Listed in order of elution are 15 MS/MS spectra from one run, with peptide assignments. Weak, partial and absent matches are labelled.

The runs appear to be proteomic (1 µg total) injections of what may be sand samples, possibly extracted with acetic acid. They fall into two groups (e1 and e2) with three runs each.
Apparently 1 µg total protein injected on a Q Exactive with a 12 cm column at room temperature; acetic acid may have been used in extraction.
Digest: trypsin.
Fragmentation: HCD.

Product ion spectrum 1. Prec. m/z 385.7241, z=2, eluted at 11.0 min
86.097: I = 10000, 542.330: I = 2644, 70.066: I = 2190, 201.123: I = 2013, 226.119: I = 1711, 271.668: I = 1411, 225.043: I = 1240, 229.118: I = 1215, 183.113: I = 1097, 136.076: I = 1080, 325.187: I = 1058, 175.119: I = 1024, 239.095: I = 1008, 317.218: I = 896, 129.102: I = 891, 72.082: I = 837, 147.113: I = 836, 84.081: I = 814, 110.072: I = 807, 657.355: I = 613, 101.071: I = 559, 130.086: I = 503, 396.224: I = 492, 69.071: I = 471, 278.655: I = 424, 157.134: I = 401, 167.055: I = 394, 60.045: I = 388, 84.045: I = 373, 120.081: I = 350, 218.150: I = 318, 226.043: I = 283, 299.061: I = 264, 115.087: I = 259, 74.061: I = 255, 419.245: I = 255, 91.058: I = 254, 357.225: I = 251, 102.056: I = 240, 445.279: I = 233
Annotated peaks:
y1	147.113
y2	218.150
y3	317.218
y4	445.279
y5	542.330
y5++	271.668
y6	657.355
b2	229.118
y1-H2O	129.102
y1-NH3	130.086
a2	201.123
internal PQ	226.119
internal PQV	325.187
internal PQVA	396.224
imm P	70.066
imm V	72.082
imm Q-NH3	84.045
imm K-NH3	84.081
imm L/I	86.097
imm Q	101.071
Leading candidate: IDPQVAK - confident
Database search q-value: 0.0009 | Stretches of unproven order: none

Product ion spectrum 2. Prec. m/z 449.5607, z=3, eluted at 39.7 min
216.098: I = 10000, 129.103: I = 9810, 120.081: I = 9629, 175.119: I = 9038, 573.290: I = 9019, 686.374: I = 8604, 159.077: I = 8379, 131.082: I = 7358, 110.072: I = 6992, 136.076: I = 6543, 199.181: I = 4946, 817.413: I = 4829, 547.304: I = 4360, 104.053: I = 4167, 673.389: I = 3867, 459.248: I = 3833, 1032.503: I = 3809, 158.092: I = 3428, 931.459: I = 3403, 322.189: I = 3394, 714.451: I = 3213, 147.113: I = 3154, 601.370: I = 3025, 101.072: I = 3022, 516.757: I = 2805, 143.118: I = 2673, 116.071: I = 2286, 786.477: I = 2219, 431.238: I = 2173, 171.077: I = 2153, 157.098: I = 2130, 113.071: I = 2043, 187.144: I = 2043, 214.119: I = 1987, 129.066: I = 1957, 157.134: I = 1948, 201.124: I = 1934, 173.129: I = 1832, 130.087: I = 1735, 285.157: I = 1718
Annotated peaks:
y1	175.119
y2	322.189
y3	459.248
y4	573.290
y5	686.374
y6	817.413
y7	931.459
y8	1032.503
y8++	516.757
b2	159.077
b3	216.098
y1-NH3	158.092
a2	131.082
internal GV-CO	129.103
internal GV	157.098
internal VT-CO	173.129
internal VT	201.124
internal GGV	214.119
imm M	104.053
imm H	110.072
imm F	120.081
Leading candidate: TGGVTNMLNHFR - confident
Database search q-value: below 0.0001 | Stretches of unproven order: T1-G2

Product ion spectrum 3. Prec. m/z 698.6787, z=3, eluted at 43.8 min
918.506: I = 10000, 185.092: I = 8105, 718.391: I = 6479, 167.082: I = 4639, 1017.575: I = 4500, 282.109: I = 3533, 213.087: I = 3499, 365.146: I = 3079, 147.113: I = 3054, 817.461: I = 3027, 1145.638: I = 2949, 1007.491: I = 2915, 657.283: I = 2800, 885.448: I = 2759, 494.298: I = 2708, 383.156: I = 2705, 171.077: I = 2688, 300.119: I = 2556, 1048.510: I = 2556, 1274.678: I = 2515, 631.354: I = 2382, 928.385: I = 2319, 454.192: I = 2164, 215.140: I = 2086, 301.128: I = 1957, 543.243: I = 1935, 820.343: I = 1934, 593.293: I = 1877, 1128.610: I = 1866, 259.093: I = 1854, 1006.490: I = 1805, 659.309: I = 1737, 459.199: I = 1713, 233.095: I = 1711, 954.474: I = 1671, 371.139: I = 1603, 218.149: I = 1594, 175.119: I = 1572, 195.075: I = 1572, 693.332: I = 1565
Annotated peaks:
y1	147.113
y4	494.298
y5	631.354
y6	718.391
y7	817.461
y8	918.506
y9	1017.575
y10	1145.638
y11	1274.678
b2	213.087
b3	300.119
b6	543.243
b7	657.283
b8	820.343
y10-NH3	1128.610
b2-H2O	195.075
b3-H2O	282.109
b4-H2O	383.156
b5-H2O	454.192
a2	185.092
internal HY	301.128
internal SHYA	459.199
Leading candidate: DPSTAANYEQVTVSHYALK - confident
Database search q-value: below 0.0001 | Stretches of unproven order: D1-P2, T4-A6, Y16-L18

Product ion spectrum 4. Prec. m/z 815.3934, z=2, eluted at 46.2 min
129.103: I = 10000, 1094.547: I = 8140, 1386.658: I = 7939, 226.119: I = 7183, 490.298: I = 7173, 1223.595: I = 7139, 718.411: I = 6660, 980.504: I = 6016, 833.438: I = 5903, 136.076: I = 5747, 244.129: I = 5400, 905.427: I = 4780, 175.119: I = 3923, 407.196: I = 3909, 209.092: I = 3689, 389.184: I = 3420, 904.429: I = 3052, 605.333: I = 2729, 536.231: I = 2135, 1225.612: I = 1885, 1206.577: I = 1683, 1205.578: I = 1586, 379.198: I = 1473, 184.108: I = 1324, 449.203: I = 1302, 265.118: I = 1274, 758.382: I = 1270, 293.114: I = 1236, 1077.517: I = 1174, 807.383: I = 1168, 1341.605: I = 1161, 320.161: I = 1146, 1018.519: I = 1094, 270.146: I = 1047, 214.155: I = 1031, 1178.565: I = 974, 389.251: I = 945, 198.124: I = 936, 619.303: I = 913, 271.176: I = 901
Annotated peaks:
y1	175.119
y3	389.251
y4	490.298
y5	605.333
y6	718.411
y7	833.438
y8	980.504
y9	1094.547
y10	1223.595
y11	1386.658
b2	244.129
b3	407.196
b4	536.231
y2-NH3	271.176
y9-NH3	1077.517
y10-H2O	1205.578
y10-NH3	1206.577
b2-H2O	226.119
b3-H2O	389.184
a3	379.198
internal YE-CO	265.118
internal YE	293.114
imm Y	136.076
Leading candidate: DKYENFDLDTTLR - confident
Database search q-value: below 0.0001 | Stretches of unproven order: D1-K2, T11-L12

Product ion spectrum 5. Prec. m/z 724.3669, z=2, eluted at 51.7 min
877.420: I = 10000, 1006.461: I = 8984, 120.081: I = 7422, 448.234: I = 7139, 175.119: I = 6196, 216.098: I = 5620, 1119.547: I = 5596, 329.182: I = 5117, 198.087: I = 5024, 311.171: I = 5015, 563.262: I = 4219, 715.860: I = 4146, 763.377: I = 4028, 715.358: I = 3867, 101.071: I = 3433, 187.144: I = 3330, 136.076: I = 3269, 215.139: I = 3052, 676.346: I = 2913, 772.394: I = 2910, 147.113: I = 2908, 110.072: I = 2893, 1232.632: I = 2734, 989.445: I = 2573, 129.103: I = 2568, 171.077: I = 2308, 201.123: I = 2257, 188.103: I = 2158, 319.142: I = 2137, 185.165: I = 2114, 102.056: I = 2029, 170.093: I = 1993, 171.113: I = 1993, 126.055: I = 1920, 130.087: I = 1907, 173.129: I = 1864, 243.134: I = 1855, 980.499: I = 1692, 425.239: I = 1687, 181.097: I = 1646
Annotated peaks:
y1	175.119
y4	448.234
y5	563.262
y6	676.346
y7	763.377
y8	877.420
y9	1006.461
y10	1119.547
y11	1232.632
b2	216.098
b3	329.182
y9-NH3	989.445
b2-H2O	198.087
b3-H2O	311.171
b4-NH3	425.239
a1	101.071
a2	188.103
p-H2O++	715.358
internal SL-CO	173.129
internal SL	201.123
internal LE-CO	215.139
internal LE	243.134
imm E	102.056
p-H2O++ isotope	715.860
Leading candidate: QSLLENSIDMAAR - confident
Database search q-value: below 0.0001 | Stretches of unproven order: Q1-S2, M10-A12

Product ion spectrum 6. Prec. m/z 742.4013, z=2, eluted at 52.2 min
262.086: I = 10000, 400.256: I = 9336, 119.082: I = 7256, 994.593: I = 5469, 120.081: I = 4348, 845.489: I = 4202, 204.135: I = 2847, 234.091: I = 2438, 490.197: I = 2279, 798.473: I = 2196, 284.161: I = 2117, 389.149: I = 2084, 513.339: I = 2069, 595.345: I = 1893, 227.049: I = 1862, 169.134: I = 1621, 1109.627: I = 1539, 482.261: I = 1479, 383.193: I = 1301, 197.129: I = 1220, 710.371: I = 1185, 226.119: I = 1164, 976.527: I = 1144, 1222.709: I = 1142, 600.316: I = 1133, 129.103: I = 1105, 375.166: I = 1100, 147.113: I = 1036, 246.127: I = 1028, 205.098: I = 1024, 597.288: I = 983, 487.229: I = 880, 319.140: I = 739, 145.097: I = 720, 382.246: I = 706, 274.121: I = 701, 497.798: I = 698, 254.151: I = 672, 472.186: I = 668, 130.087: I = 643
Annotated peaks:
y1	147.113
y2	204.135
y4	400.256
y5	513.339
y8	798.473
y10	994.593
y10++	497.798
y11	1109.627
y12	1222.709
b2	262.086
b3	375.166
b4	490.197
y1-H2O	129.103
y1-NH3	130.087
y4-H2O	382.246
b4-H2O	472.186
a2	234.091
internal PV-CO	169.134
internal PV	197.129
internal C(cam)L-CO	246.127
internal PVG	254.151
internal C(cam)L	274.121
internal PVGE	383.193
internal C(cam)LD	389.149
internal PVGEV	482.261
internal PVGEVL	595.345
Leading candidate: TC(cam)LDPVGEVLPVGK - fairly confident
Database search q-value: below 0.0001 | Stretches of unproven order: T1-C2, P5-V6, G7-V9, P11-V12

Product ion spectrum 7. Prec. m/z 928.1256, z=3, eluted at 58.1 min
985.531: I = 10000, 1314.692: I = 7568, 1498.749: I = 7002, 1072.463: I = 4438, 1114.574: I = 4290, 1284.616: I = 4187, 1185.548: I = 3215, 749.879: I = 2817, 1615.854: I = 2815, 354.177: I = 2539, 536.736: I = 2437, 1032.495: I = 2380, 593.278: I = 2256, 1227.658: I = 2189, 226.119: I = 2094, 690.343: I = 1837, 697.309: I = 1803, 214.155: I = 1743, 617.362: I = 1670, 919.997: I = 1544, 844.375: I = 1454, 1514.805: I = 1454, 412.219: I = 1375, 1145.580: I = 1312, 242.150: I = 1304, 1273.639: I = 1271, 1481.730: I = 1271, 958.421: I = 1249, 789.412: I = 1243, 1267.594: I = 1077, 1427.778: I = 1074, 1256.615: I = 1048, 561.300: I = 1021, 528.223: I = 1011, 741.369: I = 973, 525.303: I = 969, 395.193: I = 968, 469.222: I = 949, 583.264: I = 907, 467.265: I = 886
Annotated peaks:
y5	561.300
y6	690.343
y7	789.412
y9	1032.495
y10	1145.580
y11	1273.639
y13	1498.749
y13++	749.879
b4	469.222
b5	583.264
b6	697.309
b7	844.375
b8	958.421
b9	1072.463
b9++	536.736
b10	1185.548
b10++	593.278
b11	1284.616
y11-NH3	1256.615
y13-NH3	1481.730
y13-NH3++	741.369
b9-NH3++	528.223
b11-NH3	1267.594
internal QL-CO	214.155
internal PQ	226.119
internal QL	242.150
internal PQQ	354.177
Leading candidate: HSMLNNFNNIVPQQLNEVENTAQK - confident
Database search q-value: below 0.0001 | Stretches of unproven order: H1-L4, P12-Q13, N16-E17, N20-K24

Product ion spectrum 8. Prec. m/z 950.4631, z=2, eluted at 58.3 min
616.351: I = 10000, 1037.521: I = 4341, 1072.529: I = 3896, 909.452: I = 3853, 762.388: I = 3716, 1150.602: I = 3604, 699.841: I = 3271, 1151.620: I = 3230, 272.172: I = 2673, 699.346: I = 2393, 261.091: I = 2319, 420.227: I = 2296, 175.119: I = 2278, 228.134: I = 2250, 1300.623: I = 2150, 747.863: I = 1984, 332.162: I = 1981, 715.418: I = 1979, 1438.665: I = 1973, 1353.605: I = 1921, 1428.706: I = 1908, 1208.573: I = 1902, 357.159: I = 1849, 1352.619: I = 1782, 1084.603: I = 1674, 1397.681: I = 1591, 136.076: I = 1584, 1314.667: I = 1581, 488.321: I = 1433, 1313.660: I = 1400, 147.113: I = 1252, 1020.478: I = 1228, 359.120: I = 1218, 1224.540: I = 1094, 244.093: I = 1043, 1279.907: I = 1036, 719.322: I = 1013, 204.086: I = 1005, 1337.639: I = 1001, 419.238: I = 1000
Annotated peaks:
y1	175.119
y2	272.172
y3	419.238
y7	762.388
y8	909.452
y9	1037.521
y10	1150.602
y11	1313.660
y12	1428.706
b2	228.134
y9-NH3	1020.478
internal NED	359.120
imm Y	136.076
y11 isotope	1314.667
Leading candidate: LNNEDYLQFGNATFPR via the M+1 peak - fairly confident
Stretches of unproven order: L1-N2, N3-E4, G10-T13

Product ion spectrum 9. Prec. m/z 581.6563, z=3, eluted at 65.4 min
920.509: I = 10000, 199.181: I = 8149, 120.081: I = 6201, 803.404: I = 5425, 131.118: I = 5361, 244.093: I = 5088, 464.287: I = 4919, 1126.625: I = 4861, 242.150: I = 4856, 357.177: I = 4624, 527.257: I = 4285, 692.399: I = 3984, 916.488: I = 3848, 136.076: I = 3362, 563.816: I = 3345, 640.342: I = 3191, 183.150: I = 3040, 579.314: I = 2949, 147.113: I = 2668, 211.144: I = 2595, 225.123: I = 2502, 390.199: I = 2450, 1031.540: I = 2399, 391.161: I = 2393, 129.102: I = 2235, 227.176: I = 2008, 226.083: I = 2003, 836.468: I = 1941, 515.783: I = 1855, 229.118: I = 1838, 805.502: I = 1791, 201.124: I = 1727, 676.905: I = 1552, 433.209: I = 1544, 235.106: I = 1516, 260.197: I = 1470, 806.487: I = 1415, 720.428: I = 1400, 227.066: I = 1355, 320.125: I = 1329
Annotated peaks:
y1	147.113
y3	390.199
y4	527.257
y5	640.342
y6	803.404
y7	916.488
y9	1126.625
y9++	563.816
b2	227.176
y1-H2O	129.102
a2	199.181
internal QDF	391.161
imm F	120.081
imm Y	136.076
Leading candidate: LLQDFPLLYLHNEK - confident
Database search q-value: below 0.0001 | Stretches of unproven order: Q3-F5, P6-L7, N12-E13
Apparently also in the isolation window: LQDILDGFIK, 2+, precursor 581.33. Ions: b2 242.150, y2 260.197, b3 357.177, y4 464.287, y5 579.314, y6 692.399, y8 920.509

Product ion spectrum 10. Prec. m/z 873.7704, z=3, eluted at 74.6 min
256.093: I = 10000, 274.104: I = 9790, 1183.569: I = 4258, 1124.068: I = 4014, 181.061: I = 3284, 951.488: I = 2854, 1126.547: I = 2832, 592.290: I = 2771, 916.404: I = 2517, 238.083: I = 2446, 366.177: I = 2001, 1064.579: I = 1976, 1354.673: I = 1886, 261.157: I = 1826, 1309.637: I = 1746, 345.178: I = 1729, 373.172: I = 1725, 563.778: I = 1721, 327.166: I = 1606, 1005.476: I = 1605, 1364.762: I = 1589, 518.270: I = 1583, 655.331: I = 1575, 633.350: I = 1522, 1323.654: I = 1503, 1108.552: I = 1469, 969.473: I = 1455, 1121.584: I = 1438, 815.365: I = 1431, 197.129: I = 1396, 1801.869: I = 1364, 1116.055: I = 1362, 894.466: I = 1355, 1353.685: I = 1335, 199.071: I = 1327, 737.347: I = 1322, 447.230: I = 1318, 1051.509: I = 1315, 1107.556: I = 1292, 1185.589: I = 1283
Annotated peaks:
y2	261.157
y3	447.230
y4	518.270
y5	655.331
y6	815.365
y7	916.404
y9	1126.547
y9++	563.778
y10	1183.569
y10++	592.290
y12	1353.685
y16++	969.473
y19++	1124.068
b3	274.104
b4	373.172
b12	1323.654
b19++	1051.509
y9-H2O	1108.552
b2-H2O	199.071
b3-H2O	256.093
b17-NH3++	894.466
a4	345.178
internal VP	197.129
internal PVLHW	633.350
Leading candidate: (ac)-SSGVPVLHWNFGIGPITC(cam)HAWNK - confident
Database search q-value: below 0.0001 | Stretches of unproven order: S1-G3, P5-L7, H8-F11, P15-I16, N22-K23

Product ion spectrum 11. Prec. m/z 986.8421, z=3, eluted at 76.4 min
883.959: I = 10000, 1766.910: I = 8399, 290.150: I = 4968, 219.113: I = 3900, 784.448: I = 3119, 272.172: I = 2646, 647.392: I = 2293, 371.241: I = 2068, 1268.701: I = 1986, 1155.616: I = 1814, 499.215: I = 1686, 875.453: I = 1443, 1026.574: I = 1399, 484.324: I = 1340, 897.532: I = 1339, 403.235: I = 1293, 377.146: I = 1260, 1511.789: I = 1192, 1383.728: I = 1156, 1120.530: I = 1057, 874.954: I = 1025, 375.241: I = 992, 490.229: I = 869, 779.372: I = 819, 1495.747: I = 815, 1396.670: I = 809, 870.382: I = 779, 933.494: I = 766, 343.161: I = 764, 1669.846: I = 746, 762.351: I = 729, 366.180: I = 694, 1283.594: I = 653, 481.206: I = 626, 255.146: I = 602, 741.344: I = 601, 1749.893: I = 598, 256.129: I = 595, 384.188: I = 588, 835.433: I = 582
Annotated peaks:
y2	272.172
y3	371.241
y4	484.324
y5	647.392
y6	784.448
y7	897.532
y8	1026.574
y9	1155.616
y10	1268.701
y11	1383.728
y13	1511.789
y15	1669.846
y15++	835.433
y16	1766.910
y16++	883.959
y17++	933.494
b2	219.113
b3	290.150
b4	403.235
b7	779.372
y2-NH3	255.146
y16-NH3	1749.893
y16-H2O++	874.954
y16-NH3++	875.453
b7-NH3	762.351
a4	375.241
internal PGT	256.129
internal NDI	343.161
internal FND	377.146
internal PGTGA	384.188
internal LFND	490.229
internal PGTGAD	499.215
Leading candidate: FAALFNDINSVPGTGADLEEIHYIVPR - confident
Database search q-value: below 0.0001 | Stretches of unproven order: F1-A2, F5-D7, I8-S10, G13-T14, G15-A16, P26-R27

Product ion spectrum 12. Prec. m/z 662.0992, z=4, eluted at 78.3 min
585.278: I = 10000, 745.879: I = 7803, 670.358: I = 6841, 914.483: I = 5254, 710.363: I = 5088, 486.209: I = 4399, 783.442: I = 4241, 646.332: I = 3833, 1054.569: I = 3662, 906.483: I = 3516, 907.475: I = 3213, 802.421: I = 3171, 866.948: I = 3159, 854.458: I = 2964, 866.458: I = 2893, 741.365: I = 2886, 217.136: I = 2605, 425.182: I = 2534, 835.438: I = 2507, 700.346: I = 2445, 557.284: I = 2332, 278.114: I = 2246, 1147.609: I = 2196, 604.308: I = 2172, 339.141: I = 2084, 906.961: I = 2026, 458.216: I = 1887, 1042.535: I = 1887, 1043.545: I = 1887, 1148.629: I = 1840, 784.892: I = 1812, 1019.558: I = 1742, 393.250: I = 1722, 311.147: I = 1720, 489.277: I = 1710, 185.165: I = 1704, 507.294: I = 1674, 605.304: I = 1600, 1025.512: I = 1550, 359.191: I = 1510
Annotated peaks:
y3	393.250
y4	507.294
y5	670.358
y6	783.442
y7	914.483
y8	1042.535
b4	339.141
b5	486.209
b6	585.278
b12++	646.332
b13++	710.363
b14++	745.879
b15++	802.421
b16++	866.458
y8-NH3	1025.512
a4	311.147
a5	458.216
a6	557.284
internal YN	278.114
internal YNF	425.182
y8 isotope	1043.545
Leading candidate: GSGHFVPLDRPQQALQMIYNFVK - confident
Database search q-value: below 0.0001 | Stretches of unproven order: G1-H4, P7-Q12, F21-K23

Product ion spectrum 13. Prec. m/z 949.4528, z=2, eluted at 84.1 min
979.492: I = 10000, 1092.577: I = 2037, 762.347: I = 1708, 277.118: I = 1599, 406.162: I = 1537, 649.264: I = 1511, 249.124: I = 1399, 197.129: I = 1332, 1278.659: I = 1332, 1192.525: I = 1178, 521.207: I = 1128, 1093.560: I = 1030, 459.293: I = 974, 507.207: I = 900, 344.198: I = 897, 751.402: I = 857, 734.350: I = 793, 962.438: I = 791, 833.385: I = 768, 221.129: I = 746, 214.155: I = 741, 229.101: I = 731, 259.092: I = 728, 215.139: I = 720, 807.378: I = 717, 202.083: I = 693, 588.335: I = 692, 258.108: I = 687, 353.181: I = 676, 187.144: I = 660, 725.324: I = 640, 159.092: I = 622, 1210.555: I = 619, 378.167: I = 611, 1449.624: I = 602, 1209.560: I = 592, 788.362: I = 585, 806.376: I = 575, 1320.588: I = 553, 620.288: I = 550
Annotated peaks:
b10	1209.560
b3-NH3	353.181
b8-NH3	962.438
b10-NH3	1192.525
b11-NH3	1320.588
b12-NH3	1449.624
b12-NH3++	725.324
a2	214.155
b10 isotope	1210.555
Leading candidate: QLQDELDHMVQELNSV - tentative
Apparently also in the isolation window: LTFEEWLPMYEQLAK, 2+, precursor 949.48. Ions: b2 215.139, y4 459.293, y5 588.335, b5 620.288, y6 751.402, b6 806.376, y8 979.492, y9 1092.577, y10 1278.659

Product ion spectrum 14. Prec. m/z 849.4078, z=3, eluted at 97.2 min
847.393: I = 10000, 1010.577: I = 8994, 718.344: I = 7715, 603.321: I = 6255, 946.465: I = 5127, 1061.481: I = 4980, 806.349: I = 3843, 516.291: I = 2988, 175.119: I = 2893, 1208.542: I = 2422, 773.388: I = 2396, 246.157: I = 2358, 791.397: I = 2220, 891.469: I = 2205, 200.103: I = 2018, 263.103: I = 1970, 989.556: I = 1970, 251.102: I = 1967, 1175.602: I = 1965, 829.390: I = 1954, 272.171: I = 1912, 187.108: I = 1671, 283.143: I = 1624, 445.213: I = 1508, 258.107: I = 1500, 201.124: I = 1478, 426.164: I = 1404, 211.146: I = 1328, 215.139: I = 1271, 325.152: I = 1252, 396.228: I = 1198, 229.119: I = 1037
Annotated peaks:
y1	175.119
y2	246.157
y5	516.291
y6	603.321
y7	718.344
y8	847.393
y9	946.465
y10	1061.481
y11	1208.542
b8	791.397
b12	1175.602
y8-H2O	829.390
b8-H2O	773.388
internal SL	201.124
internal VE	229.119
internal FD	263.103
internal DYF	426.164
Leading candidate: IGSASLFDVVADYFDVEDSGNVAR - fairly confident
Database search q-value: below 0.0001 | Stretches of unproven order: I1-D8, V9-D12, G20-V22

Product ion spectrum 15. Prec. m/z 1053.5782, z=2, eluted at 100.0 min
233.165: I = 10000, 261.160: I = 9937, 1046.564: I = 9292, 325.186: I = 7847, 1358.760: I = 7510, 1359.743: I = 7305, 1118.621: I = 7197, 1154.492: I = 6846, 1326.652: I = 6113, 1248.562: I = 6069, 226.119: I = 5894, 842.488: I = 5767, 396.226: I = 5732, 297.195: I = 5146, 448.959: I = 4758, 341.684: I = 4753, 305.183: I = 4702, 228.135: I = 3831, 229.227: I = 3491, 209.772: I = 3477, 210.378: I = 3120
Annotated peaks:
y3	305.183
y10	1046.564
y14	1358.760
b2	261.160
a2	233.165
a3	396.226
internal PAG	226.119
internal AGV	228.135
internal PAGV	325.186
Leading candidate: FLYPAGVAAVAESVELIATGK - tentative